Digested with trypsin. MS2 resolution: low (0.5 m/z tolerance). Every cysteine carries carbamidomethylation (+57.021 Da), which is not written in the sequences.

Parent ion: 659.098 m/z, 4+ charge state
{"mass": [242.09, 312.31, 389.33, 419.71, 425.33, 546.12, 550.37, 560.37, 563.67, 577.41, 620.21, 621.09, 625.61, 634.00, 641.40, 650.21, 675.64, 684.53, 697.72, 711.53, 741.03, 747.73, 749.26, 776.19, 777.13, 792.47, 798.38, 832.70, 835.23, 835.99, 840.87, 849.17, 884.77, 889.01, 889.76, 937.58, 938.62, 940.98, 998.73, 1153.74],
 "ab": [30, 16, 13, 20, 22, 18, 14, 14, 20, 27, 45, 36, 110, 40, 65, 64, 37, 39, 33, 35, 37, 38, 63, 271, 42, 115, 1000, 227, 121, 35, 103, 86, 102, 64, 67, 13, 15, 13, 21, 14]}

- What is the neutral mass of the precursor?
  Computed: 2632.363 Da. Method: (m/z − 1.00728) × 4.

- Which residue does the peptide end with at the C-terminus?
  Arginine [R].

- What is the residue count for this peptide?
  22 amino acid residues.

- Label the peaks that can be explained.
  y_4 (550.37); y_11(2+) (684.53); y_12(2+) (741.03); y_14(2+) (849.17); y_15(2+) (884.77); y_18(3+) (711.53); y_19(3+) (749.26); y_20(3+) (798.38); y_21(3+) (840.87); b_2 (242.09); b_8 (937.58); b_10(2+) (577.41); b_11(2+) (634.00); y_20-H2O(3+) or y_20-NH3(3+) (792.47); y_21-NH3(3+) or y_21-H2O(3+) (835.23)

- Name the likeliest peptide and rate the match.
  IQFLNHLASELQLQDVSFIHDR(+10.01)
Probability correct: 99%

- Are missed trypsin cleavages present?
  Zero missed sites.